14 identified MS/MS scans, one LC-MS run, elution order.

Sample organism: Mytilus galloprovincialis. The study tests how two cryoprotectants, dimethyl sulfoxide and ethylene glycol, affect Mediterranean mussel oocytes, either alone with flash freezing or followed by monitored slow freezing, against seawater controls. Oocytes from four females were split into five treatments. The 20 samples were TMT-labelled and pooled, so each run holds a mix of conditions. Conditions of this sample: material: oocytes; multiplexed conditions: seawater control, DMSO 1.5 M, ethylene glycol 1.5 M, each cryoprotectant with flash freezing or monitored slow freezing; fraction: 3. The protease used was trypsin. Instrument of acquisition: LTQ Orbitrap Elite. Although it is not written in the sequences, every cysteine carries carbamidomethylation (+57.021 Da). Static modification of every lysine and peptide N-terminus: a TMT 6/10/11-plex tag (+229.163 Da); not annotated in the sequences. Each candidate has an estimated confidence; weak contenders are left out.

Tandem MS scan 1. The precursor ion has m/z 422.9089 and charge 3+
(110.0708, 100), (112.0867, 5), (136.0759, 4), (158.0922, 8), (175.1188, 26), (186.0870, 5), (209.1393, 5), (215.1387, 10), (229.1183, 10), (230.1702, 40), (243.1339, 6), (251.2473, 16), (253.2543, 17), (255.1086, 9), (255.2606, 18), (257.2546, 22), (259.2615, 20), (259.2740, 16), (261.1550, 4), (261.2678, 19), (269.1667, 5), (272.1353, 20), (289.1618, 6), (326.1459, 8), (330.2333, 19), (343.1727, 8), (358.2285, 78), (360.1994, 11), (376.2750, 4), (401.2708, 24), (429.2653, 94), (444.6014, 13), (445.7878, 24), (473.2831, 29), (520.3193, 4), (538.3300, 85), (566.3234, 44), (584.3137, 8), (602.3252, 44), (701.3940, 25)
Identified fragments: 110.0708 -> immonium H, 429.2653 -> b_2, 538.3300 -> a_3, 358.2285 -> b_1, 602.3252 -> y_5, 566.3234 -> b_3, 230.1702 -> tag ion, 473.2831 -> y_4, 175.1188 -> y_1, 701.3940 -> y_6, 401.2708 -> a_2, 272.1353 -> y_2-NH3, 330.2333 -> a_1, 360.1994 -> y_3, 229.1183 -> internal VE, 215.1387 -> internal EL-CO, 343.1727 -> y_3-NH3, 158.0922 -> y_1-NH3, 584.3137 -> y_5-H2O, 243.1339 -> internal EL, 289.1618 -> y_2, 186.0870 -> internal AN, 112.0867 -> immonium R-NH3
Assignment: QAHVELANR 0.99
Formula: C51[13C]4H92N17[15N]O16; Monoisotopic mass: 1265.7043 Da; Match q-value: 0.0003; Organism: Mytilus galloprovincialis

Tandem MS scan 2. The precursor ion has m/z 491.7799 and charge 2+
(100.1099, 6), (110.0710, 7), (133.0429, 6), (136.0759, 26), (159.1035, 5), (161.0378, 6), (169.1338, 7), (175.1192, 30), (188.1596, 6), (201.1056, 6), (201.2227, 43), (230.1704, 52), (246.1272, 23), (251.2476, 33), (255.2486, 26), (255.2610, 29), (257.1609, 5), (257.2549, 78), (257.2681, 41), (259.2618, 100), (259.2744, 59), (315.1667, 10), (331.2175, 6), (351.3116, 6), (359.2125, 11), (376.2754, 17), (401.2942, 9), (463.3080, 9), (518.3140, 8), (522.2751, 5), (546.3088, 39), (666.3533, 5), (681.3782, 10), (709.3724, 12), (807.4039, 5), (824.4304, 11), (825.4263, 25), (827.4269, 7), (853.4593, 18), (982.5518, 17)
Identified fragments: 230.1704 -> tag ion, 546.3088 -> b_4, 175.1192 -> y_1, 136.0759 -> immonium Y, 982.5518 -> prec, 709.3724 -> b_5, 681.3782 -> a_5, 518.3140 -> a_4, 257.1609 -> y_2-NH3, 666.3533 -> y_6
Assignment: SGATYVR 0.90
Formula: C40[13C]4H72N11[15N]O13; Monoisotopic mass: 981.5446 Da; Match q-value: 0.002

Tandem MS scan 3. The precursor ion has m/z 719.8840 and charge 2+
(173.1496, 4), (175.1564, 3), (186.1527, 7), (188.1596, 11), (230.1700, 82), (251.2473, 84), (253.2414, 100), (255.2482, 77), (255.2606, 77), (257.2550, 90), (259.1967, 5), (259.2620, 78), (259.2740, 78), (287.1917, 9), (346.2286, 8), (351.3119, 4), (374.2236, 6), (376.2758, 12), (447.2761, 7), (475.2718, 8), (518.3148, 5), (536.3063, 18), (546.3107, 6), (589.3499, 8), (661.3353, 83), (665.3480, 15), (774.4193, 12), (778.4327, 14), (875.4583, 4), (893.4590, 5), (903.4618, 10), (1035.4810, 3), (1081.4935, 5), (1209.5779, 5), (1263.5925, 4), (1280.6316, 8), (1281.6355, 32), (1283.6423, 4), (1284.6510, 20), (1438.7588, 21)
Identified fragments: 661.3353 -> b_5, 230.1700 -> tag ion, 1438.7588 -> prec, 536.3063 -> y_2, 665.3480 -> y_3, 778.4327 -> y_4, 376.2758 -> y_1, 774.4193 -> b_6, 903.4618 -> b_7, 287.1917 -> b_1, 346.2286 -> a_2, 475.2718 -> b_3, 447.2761 -> a_3, 374.2236 -> b_2, 546.3107 -> b_4, 518.3148 -> a_4, 259.1967 -> a_1, 893.4590 -> y_5
Assignment: GSTADIECK 0.99
Formula: C54[13C]8H105N13[15N]2O21S; Monoisotopic mass: 1437.7539 Da; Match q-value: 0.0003; Organism: Mytilus galloprovincialis

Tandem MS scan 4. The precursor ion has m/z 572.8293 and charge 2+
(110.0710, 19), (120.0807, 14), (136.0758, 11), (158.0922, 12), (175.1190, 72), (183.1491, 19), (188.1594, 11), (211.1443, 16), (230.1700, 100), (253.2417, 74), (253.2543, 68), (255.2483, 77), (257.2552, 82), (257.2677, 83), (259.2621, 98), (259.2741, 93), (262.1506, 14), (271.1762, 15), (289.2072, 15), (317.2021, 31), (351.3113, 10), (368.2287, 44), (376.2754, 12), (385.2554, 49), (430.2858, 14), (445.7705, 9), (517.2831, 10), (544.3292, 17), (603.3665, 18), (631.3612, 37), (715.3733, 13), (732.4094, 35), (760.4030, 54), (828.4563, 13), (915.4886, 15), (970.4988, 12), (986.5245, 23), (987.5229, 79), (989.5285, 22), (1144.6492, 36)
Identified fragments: 230.1700 -> tag ion, 175.1190 -> y_1, 760.4030 -> b_6, 385.2554 -> y_3, 368.2287 -> y_3-NH3, 631.3612 -> b_5, 1144.6492 -> prec, 732.4094 -> a_6, 317.2021 -> b_1, 603.3665 -> a_5, 544.3292 -> b_4, 289.2072 -> a_1, 271.1762 -> y_2-NH3, 430.2858 -> b_2, 715.3733 -> y_7, 828.4563 -> y_8, 158.0922 -> y_1-NH3
Assignment: SLGGSEPLR 0.99
Formula: C46[13C]4H86N13[15N]O16; Monoisotopic mass: 1143.6451 Da; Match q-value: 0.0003; Organism: Mytilus galloprovincialis

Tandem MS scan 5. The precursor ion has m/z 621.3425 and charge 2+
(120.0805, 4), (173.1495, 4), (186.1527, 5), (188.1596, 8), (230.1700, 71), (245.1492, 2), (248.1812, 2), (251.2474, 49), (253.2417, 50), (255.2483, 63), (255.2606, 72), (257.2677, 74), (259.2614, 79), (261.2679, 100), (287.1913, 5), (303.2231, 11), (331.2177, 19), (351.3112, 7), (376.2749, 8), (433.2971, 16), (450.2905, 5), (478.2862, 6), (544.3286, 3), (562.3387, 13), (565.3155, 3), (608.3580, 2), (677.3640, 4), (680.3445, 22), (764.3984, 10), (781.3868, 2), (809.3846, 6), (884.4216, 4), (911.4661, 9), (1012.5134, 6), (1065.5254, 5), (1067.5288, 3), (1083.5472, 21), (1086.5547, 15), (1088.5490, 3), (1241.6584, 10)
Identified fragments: 230.1700 -> tag ion, 680.3445 -> b_4, 331.2177 -> b_1, 433.2971 -> y_2, 562.3387 -> y_3, 303.2231 -> a_1, 764.3984 -> y_5, 911.4661 -> y_6, 376.2749 -> y_1, 478.2862 -> b_2, 809.3846 -> b_5, 450.2905 -> a_2, 120.0805 -> immonium F, 677.3640 -> y_4, 544.3286 -> y_3-H2O, 565.3155 -> b_3, 781.3868 -> a_5
Assignment: TFSDEGK 0.99
Formula: C49[13C]8H90N10[15N]2O18; Monoisotopic mass: 1240.6705 Da; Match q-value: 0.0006; Organism: Mytilus galloprovincialis

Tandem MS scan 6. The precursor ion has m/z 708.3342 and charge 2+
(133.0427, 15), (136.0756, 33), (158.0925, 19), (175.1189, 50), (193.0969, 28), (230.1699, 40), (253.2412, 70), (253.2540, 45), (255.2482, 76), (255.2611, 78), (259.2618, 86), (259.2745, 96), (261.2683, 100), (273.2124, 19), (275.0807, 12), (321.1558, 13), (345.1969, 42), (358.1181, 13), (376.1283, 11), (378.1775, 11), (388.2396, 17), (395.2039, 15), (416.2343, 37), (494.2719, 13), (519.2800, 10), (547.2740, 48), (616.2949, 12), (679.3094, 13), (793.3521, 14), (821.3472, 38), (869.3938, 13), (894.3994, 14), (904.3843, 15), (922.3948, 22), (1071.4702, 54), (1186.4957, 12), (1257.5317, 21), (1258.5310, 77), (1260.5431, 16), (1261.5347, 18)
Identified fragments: 1071.4702 -> y_9, 175.1189 -> y_1, 547.2740 -> b_3, 345.1969 -> b_1, 230.1699 -> tag ion, 821.3472 -> b_5, 416.2343 -> b_2, 136.0756 -> immonium Y, 922.3948 -> b_6, 158.0925 -> y_1-NH3, 388.2396 -> a_2, 395.2039 -> y_3, 904.3843 -> b_6-H2O, 133.0427 -> immonium C(cam), 793.3521 -> a_5, 894.3994 -> a_6, 321.1558 -> y_2-NH3, 494.2719 -> y_4, 869.3938 -> y_7, 358.1181 -> internal CNT-H2O, 376.1283 -> internal CNT, 378.1775 -> y_3-NH3, 519.2800 -> a_3
Assignment: DAMCNTVGYR 0.99
Formula: C55[13C]4H95N16[15N]O19S2; Monoisotopic mass: 1414.6536 Da; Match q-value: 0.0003; Organism: Mytilus galloprovincialis

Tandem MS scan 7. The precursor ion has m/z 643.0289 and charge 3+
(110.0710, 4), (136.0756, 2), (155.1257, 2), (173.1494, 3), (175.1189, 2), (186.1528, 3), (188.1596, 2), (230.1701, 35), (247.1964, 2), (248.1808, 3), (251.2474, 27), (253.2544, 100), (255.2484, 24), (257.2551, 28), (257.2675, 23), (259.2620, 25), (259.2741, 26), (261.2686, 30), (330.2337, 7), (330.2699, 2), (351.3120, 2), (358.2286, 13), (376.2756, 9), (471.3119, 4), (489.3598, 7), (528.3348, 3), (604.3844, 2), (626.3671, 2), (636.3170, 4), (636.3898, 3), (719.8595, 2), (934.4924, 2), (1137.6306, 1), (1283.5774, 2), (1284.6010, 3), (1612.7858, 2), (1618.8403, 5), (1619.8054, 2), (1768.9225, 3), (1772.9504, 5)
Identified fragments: 230.1701 -> tag ion, 358.2286 -> b_1, 376.2756 -> y_1, 489.3598 -> y_2, 330.2337 -> a_1, 636.3170 -> b_3, 136.0756 -> immonium Y, 719.8595 -> b_8 2+, 934.4924 -> y_6, 604.3844 -> y_3
Assignment: QYDKSENDLK 0.90
Formula: C76[13C]12H142N17[15N]3O27; Monoisotopic mass: 1926.0667 Da; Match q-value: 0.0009; Organism: Mytilus galloprovincialis

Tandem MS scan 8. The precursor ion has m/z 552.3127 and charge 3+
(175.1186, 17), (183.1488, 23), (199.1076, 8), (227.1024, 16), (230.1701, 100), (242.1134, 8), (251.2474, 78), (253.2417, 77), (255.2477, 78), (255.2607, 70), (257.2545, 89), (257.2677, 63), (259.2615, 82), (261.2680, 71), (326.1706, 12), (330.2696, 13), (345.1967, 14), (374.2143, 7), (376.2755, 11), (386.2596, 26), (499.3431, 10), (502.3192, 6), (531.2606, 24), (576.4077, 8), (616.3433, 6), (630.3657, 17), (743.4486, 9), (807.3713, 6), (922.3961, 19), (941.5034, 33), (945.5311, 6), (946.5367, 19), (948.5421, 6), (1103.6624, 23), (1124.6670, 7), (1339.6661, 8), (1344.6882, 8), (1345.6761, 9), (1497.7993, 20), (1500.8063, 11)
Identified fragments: 230.1701 -> tag ion, 531.2606 -> b_3, 922.3961 -> b_6, 345.1967 -> b_1, 376.2755 -> y_1, 1124.6670 -> y_5, 807.3713 -> b_5
Assignment: DADFEDKK 0.90
Formula: C65[13C]12H122N13[15N]3O23; Monoisotopic mass: 1653.9182 Da; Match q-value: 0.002; Organism: Mytilus galloprovincialis

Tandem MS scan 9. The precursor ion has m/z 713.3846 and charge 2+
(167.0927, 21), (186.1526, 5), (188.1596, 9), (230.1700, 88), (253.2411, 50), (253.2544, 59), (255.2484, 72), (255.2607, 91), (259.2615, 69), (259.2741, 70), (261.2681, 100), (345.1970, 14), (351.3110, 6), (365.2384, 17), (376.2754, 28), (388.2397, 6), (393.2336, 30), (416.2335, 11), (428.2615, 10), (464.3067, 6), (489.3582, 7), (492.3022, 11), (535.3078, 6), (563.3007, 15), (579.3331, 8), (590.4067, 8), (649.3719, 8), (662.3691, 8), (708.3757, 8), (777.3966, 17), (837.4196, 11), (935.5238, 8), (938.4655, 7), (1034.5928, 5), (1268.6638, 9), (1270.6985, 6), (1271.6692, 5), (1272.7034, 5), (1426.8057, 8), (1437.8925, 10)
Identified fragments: 230.1700 -> tag ion, 376.2754 -> y_1, 777.3966 -> b_5, 563.3007 -> b_3, 345.1970 -> b_1, 416.2335 -> b_2, 649.3719 -> y_4, 662.3691 -> b_4, 388.2397 -> a_2, 535.3078 -> a_3
Assignment: DAFVDASDK 0.90
Formula: C57[13C]8H102N12[15N]2O21; Monoisotopic mass: 1424.7553 Da; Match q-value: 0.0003; Organism: Mytilus galloprovincialis

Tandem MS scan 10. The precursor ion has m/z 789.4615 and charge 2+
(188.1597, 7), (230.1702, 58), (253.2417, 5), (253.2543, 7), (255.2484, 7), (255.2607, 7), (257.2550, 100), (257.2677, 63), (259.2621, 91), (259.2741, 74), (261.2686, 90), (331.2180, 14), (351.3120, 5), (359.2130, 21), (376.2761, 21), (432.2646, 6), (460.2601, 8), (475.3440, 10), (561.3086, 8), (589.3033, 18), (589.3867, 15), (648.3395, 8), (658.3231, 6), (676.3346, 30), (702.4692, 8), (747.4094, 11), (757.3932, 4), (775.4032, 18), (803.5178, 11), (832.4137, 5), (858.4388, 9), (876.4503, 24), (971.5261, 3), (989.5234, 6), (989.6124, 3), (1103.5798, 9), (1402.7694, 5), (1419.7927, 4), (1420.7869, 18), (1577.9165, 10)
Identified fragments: 230.1702 -> tag ion, 676.3346 -> b_4, 876.4503 -> b_6, 376.2761 -> y_1, 359.2130 -> b_1, 775.4032 -> b_5, 589.3867 -> y_3, 331.2180 -> a_1, 803.5178 -> y_5, 747.4094 -> a_5, 1577.9165 -> prec, 475.3440 -> y_2, 858.4388 -> b_6-H2O, 1103.5798 -> b_8, 648.3395 -> a_4, 702.4692 -> y_4, 460.2601 -> b_2, 658.3231 -> b_4-H2O, 432.2646 -> a_2, 757.3932 -> b_5-H2O, 971.5261 -> b_7-H2O
Assignment: ETDTVTLNVK 0.99
Formula: C63[13C]8H122N14[15N]2O23; Monoisotopic mass: 1576.9078 Da; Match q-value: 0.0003; Organism: Mytilus galloprovincialis

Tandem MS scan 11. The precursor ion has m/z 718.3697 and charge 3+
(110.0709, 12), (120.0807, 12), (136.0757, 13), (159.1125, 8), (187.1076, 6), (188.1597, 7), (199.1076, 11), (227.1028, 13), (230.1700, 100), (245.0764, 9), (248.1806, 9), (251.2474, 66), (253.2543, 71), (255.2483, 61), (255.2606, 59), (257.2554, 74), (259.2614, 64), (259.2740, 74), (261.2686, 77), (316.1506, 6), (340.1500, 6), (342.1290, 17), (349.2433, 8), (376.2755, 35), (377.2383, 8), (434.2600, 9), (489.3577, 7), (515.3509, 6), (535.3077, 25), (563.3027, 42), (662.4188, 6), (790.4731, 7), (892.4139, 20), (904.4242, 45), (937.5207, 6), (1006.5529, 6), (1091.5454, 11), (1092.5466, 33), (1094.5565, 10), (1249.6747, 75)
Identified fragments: 230.1700 -> tag ion, 1249.6747 -> y_8, 904.4242 -> b_6, 563.3027 -> b_3, 376.2755 -> y_1, 535.3077 -> a_3, 342.1290 -> internal PED, 120.0807 -> immonium F, 434.2600 -> b_2, 349.2433 -> a_1, 377.2383 -> b_1, 790.4731 -> y_4-NH3, 1006.5529 -> y_6-NH3, 515.3509 -> y_2-NH3, 662.4188 -> y_3-NH3
Assignment: FGEPEDPESEQFRK 0.90
Formula: C90[13C]8H147N21[15N]2O31; Monoisotopic mass: 2152.0842 Da; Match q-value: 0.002; Organism: Mytilus galloprovincialis

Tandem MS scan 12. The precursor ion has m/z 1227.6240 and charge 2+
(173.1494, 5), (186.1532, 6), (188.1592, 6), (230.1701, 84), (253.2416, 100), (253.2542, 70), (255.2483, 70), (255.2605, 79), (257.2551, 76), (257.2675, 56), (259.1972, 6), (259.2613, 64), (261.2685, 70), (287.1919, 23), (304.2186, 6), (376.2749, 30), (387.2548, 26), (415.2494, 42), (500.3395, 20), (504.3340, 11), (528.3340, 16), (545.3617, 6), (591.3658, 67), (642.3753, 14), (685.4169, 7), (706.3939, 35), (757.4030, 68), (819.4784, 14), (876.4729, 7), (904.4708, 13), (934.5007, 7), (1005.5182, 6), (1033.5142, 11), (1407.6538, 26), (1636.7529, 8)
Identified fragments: 230.1701 -> tag ion, 757.4030 -> b_5, 591.3658 -> y_3, 415.2494 -> b_2, 376.2749 -> y_1, 387.2548 -> a_2, 1407.6538 -> b_11, 287.1919 -> b_1, 500.3395 -> a_3, 528.3340 -> b_3, 642.3753 -> b_4, 904.4708 -> b_6, 1033.5142 -> b_7, 504.3340 -> y_2, 876.4729 -> a_6, 259.1972 -> a_1, 1005.5182 -> a_7
Assignment: GQLNDFESTADIDINSQK picked at isotope +1 0.90
Formula: C99[13C]8H171N25[15N]2O38; Monoisotopic mass: 2452.2487 Da

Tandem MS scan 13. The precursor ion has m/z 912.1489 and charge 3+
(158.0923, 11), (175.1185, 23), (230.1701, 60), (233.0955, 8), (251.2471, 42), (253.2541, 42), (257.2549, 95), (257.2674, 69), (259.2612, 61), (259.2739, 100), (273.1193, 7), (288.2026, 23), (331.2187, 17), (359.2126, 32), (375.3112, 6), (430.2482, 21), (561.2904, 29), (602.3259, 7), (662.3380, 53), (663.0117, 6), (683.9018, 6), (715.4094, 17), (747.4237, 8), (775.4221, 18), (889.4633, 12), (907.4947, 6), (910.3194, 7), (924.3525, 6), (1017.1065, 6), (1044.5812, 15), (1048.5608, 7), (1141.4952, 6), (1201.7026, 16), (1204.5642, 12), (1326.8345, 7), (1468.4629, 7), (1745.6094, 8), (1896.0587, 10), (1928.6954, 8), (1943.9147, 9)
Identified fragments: 230.1701 -> tag ion, 662.3380 -> b_4, 359.2126 -> b_1, 561.2904 -> b_3, 288.2026 -> y_2, 175.1185 -> y_1, 430.2482 -> b_2, 775.4221 -> b_5, 715.4094 -> y_6, 331.2187 -> a_1, 1201.7026 -> y_8, 889.4633 -> b_6, 1204.5642 -> b_9, 158.0923 -> y_1-NH3, 747.4237 -> a_5, 602.3259 -> y_5
Assignment: EAMTINAEDLTDKELANELR 0.99
Formula: C110[13C]8H198N28[15N]2O41S; Monoisotopic mass: 2733.4261 Da; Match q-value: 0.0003; Organism: Mytilus galloprovincialis

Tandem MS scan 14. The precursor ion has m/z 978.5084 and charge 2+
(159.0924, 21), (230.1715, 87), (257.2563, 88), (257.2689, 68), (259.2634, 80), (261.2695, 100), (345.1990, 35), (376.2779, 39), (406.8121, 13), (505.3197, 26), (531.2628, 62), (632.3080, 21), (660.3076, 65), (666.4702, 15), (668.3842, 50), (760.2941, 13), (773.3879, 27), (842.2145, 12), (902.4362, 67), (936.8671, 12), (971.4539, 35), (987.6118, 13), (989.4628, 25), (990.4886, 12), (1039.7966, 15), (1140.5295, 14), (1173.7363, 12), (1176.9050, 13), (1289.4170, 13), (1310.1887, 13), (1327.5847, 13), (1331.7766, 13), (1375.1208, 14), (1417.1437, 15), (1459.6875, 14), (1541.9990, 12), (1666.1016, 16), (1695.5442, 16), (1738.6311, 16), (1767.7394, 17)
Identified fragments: 230.1715 -> tag ion, 902.4362 -> b_6, 660.3076 -> b_4, 531.2628 -> b_3, 668.3842 -> y_3, 376.2779 -> y_1, 345.1990 -> b_1, 971.4539 -> b_7-H2O, 773.3879 -> b_5, 505.3197 -> y_2, 989.4628 -> b_7, 632.3080 -> a_4, 159.0924 -> immonium W
Assignment: DADELESWIYEK 0.99
Formula: C83[13C]8H136N16[15N]2O29; Monoisotopic mass: 1954.9930 Da; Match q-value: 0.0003; Organism: Mytilus galloprovincialis